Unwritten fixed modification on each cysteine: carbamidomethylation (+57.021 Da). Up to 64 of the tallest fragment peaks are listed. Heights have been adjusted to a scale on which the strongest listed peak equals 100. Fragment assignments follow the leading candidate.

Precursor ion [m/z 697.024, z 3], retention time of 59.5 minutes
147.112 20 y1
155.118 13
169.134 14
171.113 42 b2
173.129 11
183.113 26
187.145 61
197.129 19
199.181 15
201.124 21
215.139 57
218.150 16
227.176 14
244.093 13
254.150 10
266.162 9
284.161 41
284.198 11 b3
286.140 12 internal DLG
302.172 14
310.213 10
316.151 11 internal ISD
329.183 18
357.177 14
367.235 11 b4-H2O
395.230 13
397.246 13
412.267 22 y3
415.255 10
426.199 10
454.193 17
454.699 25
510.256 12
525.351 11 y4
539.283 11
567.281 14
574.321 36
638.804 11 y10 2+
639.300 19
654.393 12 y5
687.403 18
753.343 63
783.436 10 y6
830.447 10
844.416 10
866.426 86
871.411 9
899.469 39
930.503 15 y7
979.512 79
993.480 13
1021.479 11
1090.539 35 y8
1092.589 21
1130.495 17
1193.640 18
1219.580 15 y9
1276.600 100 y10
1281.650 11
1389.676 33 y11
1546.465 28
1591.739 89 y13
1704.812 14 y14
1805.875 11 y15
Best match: AVLTISDLGECFEELHKK (prob. 0.90)
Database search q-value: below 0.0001
From protein: NAD-dependent protein deacetylase (cobB, A0A0B7H155)
Protein positions: 230-247
Measured neutral mass: 2088.050 Da
Order not fixed by the main ion series: A1-V2, S6-D7, H16-K17
Apparently also in the isolation window: LSTLLLNEDFTK (2+, m/z 697.38): 201.124: b2, 302.172: b3, 395.230: y3, 415.255: b4, 510.256: y4, 639.300: y5, 753.343: y6, 866.426: y7, 979.512: y8, 1092.589: y9, 1193.640: y10

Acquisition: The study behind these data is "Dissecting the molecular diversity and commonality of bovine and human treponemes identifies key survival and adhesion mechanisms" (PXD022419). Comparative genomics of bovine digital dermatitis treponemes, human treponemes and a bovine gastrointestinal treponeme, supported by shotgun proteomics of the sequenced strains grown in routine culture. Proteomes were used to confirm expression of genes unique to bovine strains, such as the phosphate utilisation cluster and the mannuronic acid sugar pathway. The sample: organism: Treponema phagedenis; material: cell pellet. Protease for the digest: trypsin. Instrument = Q Exactive.